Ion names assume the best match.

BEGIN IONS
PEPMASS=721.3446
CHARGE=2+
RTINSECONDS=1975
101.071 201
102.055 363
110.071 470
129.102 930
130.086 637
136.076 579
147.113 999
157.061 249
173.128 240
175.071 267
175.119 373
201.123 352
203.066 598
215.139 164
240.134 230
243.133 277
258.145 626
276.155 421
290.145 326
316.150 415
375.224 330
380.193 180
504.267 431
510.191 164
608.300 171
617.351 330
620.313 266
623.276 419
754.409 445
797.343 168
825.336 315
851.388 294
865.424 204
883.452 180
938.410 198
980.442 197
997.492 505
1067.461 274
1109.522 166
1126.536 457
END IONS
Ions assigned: y1 = 147.11 | y2 = 276.16 | y3 = 375.22 | y4 = 504.27 | y5 = 617.35 | y6 = 754.41 | y7 = 883.45 | y8 = 997.49 | y9 = 1126.54 | y10++ = 620.31 | b2 = 203.07 | b3 = 316.15 | b7 = 825.34 | b9 = 1067.46 | y1-H2O = 129.10 | y1-NH3 = 130.09 | y2-H2O = 258.15 | a2 = 175.07 | a7 = 797.34 | int. IE-CO = 215.14 | int. IE = 243.13 | int. EHI = 380.19 | int. ENEH = 510.19 | E immonium = 102.06 | H immonium = 110.07
Peptide: SDIENEHIEVEK [confident, 99%]
Modifications: none
Monoisotopic mass: 1440.6733 Da
Mass error: +1.0 ppm
Bonds covered: 10 of 11
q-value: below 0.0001
Organism: Drosophila melanogaster
Precursor neutral mass: 1440.675 Da

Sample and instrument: Organism(s): Drosophila melanogaster. The digest was prepared with trypsin. Instrument = Q Exactive; fragmentation = HCD.